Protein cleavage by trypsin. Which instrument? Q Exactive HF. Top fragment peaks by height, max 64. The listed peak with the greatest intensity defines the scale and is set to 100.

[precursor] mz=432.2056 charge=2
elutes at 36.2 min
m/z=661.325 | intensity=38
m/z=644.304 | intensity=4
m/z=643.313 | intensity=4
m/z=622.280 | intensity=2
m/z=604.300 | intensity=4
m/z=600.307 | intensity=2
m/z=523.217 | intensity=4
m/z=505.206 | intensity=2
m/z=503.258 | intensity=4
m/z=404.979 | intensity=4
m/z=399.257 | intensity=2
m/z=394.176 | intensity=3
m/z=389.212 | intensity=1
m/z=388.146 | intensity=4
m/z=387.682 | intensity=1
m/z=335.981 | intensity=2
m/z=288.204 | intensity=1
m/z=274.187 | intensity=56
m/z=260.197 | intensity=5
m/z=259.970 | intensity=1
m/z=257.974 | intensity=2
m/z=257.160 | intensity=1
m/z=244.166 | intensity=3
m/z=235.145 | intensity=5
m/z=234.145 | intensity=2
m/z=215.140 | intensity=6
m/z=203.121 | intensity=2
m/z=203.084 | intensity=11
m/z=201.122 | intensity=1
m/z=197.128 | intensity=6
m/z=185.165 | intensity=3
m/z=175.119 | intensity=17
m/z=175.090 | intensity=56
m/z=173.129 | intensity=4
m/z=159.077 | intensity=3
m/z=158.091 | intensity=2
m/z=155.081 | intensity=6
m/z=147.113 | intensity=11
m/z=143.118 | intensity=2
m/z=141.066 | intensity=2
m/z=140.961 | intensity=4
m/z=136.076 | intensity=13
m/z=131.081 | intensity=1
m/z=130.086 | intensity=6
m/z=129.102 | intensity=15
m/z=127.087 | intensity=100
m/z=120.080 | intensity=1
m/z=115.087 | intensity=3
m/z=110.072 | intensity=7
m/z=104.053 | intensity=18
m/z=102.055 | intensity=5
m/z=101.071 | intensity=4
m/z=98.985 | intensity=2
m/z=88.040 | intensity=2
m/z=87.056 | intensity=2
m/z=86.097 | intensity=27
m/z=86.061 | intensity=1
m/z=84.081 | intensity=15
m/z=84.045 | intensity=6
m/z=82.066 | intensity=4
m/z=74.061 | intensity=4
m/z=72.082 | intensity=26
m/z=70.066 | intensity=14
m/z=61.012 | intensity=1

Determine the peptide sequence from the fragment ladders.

The precursor at m/z 432.2056 with charge 2+ has a neutral mass of 862.397 Da.

y series, read from the C-terminus, beginning at water plus a proton (19.018):
y1 175.119: +156.101 = R
y2 274.187: +99.068 = V
y3 389.212: +115.025 = D
y4 503.258: +114.046 = N
y5 604.300: +101.042 = T
y6 661.325: +57.025 = G
Between the last y ion and the whole peptide (MH+): 202.08 = maybe A + M, or D + S, or T + T; order not shown

Sequence with mass gaps: [202.08 Da]GTNDVR.

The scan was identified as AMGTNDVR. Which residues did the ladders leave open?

202.08 Da is AM, whose residues add up to 202.078.
The whole peptide comes to 862.397 Da, against 862.397 measured.

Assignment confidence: 99%
Peaks accounted for:
y2 274.187
a2 175.090
y6 661.325
immonium V 72.082
immonium M 104.053
y1 175.119
b2 203.084
immonium T 74.061
y4 503.258
y5 604.300
y6-H2O 643.313
y6-NH3 644.304
GTND internal 388.146
GT internal 159.077
y1-NH3 158.091
immonium D 88.040
immonium N 87.056
GT-H2O internal 141.066
y2-NH3 257.160
y3 389.212
GT-CO internal 131.081
y7-H2O²⁺ 387.682